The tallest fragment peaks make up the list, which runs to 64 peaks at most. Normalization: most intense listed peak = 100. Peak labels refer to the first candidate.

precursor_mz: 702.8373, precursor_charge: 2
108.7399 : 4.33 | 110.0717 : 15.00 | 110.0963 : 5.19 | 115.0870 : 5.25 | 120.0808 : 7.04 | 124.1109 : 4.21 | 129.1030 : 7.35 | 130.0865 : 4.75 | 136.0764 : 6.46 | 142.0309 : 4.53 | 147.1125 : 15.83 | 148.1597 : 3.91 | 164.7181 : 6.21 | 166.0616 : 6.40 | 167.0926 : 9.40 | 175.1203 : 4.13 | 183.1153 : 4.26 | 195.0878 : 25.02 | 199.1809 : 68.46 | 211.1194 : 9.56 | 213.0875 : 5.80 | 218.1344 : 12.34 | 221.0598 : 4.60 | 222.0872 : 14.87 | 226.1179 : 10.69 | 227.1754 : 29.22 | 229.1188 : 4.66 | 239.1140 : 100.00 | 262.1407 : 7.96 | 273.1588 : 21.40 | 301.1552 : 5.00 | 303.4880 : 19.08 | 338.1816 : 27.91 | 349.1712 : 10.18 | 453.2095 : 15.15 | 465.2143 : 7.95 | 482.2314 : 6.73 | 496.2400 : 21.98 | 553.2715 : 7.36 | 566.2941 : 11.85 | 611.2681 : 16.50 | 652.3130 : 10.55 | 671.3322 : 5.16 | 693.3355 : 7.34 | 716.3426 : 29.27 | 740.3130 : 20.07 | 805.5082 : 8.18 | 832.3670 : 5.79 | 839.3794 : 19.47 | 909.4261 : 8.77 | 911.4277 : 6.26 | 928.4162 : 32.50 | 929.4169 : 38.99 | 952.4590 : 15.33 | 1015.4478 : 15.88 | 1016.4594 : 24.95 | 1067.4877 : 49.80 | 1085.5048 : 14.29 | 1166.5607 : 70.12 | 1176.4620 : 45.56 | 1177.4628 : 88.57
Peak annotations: 110.0717 -> H immonium, 120.0808 -> F immonium, 129.1030 -> y1-H2O, 130.0865 -> y1-NH3, 147.1125 -> y1, 211.1194 -> a2, 229.1188 -> int DI, 239.1140 -> b2, 262.1407 -> y2, 338.1816 -> b3, 349.1712 -> y3, 453.2095 -> b4, 496.2400 -> y4, 566.2941 -> b5, 611.2681 -> y5, 652.3130 -> y11^2, 740.3130 -> y6, 839.3794 -> y7, 909.4261 -> b8, 952.4590 -> y8, 1067.4877 -> y9, 1166.5607 -> y10
Shortlist:
  THVDIVEDFSDK: 99%
Molecular formula: C61H93N15O23
Precursor mass error: +2.3 ppm
Explained intensity: 43%
Cleavages seen: 11 of 11
Organism: Drosophila melanogaster
Measured neutral mass: 1403.660 Da

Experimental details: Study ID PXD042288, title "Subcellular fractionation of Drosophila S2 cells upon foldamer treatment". Derived from Drosophila melanogaster. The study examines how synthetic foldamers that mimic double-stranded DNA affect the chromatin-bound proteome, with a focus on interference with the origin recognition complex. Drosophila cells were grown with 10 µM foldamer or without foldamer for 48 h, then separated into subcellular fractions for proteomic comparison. Sample details: material: cultured cells; medium: Schneider's Drosophila medium; time: 48 h. Cleavage enzyme: trypsin. Instrument: Q Exactive HF; fragmentation: HCD.